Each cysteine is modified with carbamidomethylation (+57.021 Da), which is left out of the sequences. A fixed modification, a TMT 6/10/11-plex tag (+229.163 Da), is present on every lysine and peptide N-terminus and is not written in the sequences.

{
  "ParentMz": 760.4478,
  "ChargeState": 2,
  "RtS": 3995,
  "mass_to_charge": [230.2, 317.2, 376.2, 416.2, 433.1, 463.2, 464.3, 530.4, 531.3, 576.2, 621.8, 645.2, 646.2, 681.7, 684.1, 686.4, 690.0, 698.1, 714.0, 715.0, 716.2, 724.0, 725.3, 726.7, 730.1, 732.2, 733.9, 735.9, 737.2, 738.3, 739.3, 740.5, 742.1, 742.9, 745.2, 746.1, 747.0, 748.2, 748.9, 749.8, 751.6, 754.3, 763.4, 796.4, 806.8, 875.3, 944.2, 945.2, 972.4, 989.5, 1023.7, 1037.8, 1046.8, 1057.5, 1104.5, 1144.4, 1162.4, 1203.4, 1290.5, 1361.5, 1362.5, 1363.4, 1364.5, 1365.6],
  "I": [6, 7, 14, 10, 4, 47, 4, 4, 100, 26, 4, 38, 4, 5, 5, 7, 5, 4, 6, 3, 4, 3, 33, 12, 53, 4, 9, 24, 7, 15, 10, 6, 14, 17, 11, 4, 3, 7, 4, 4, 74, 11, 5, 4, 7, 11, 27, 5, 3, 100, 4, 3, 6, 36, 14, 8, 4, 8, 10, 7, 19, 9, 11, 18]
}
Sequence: SVDNIWISK (0.99)
Modified residues: only the fixed ones; Formula: C64[13C]8H116N14[15N]2O19; Monoisotopic mass: 1518.8812 Da; Precursor error: -0.1 ppm; Share of listed intensity explained: 57%; Bond coverage: 7 of 8; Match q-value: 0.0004; From protein: Endonuclease/exonuclease/phosphatase family domain-containing protein 1 (Eepd1, Q3TGW2); Taxon: Mus musculus; Measured neutral mass: 1518.881 Da
Assigned peaks:
ion	m/z
b1	317.2
y1	376.2
b2	416.2
y2	463.2
y2 M+1	464.3
b3	531.3
y3	576.2
b4	645.2
b4 M+1	646.2
y4-NH3	745.2
y4-NH3 M+1	746.1
precursor-H2O²⁺	751.6
y5	875.3
b6	944.2
b6 M+1	945.2
y6-NH3	972.4
y6	989.5
b7	1057.5
y7	1104.5
b8	1144.4

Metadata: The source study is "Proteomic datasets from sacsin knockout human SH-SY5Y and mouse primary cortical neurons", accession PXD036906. Source species: Mus musculus. Digestion: trypsin. Fragmentation by CID. Low-resolution MS/MS; allow 0.5 m/z on fragment masses.